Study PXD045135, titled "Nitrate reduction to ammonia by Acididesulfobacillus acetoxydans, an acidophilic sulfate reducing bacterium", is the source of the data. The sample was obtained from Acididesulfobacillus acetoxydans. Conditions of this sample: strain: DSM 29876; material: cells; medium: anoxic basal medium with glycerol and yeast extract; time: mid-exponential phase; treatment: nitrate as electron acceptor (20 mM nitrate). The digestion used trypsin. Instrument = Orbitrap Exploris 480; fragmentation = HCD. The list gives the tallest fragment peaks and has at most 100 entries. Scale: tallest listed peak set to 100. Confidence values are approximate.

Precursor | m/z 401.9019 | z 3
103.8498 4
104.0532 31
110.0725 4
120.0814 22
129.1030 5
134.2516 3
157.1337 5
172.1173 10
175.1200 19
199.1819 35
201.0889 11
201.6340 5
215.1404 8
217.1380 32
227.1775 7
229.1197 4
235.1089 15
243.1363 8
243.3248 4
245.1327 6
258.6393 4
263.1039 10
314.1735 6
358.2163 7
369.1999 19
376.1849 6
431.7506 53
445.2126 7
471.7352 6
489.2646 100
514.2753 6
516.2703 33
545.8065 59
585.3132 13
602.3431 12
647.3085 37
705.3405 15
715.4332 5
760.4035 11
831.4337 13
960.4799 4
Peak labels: imm F at 120.0814, y1 at 175.1200, a2 at 199.1819, internal-AE at 201.0889, y3²⁺ at 201.6340, b2 at 227.1775, internal-ID at 229.1197, internal-DF-CO at 235.1089, internal-DF at 263.1039, internal-LAE at 314.1735, y6²⁺ at 358.2163, y7²⁺ at 431.7506, b4 at 489.2646, y4-NH3 at 514.2753, y9²⁺ at 545.8065, y5-NH3 at 585.3132, y5 at 602.3431, y6 at 715.4332, y8-NH3 at 960.4799
Possible sequences:
* IIDFLAEARR - confident, 99%
Mass error: +5.6 ppm | Matched intensity: 59% | Cleavages seen: 7 of 9 | Protein: Glycerol operon regulatory protein (DEACI_1570, A0A8S0XWB2) | Residues: 21-30 | Order taken from the database: A6-E7, A8-R9
Further peaks fit a co-eluting peptide: MLEAIMFGHR [z=3] - b2 at 245.1327, y3 at 369.1999, b4 at 445.2126, y4 at 516.2703, y5 at 647.3085, y7 at 831.4337